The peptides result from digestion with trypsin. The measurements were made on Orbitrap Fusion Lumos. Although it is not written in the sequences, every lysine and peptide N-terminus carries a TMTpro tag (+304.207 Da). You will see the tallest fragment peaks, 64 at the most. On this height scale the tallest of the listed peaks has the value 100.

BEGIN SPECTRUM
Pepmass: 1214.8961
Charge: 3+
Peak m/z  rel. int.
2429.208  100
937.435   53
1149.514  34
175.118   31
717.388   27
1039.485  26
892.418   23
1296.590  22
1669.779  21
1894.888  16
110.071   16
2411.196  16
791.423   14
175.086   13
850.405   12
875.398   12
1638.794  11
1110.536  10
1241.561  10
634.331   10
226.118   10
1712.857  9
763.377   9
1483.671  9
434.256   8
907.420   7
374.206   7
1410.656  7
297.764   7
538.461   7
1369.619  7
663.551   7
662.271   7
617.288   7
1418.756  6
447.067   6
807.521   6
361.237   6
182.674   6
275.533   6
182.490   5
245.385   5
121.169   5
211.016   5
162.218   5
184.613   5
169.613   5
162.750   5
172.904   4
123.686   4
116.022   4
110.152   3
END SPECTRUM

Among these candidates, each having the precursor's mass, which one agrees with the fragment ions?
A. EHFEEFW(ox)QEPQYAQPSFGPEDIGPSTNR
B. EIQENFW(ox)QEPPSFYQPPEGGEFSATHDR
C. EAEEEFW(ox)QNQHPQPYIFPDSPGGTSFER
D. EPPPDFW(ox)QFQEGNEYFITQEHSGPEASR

Choose C, EAEEEFW(ox)QNQHPQPYIFPDSPGGTSFER. A count of matched b and y ions gives 2 for A, 2 for B, 16 for C and 2 for D.

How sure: good, 90%
Annotation: 175.118 (y1), 226.118 (y3^2), 850.405 (y8), 937.435 (y9), 1149.514 (y11), 1296.590 (y12), 1669.779 (y15), 1894.888 (y17), 434.256 (b1), 634.331 (b3), 763.377 (b4), 892.418 (b5), 1039.485 (b6), 1241.561 (b7), 1369.619 (b8), 1483.671 (b9), 374.206 (internal PYI), 110.071 (imm(H))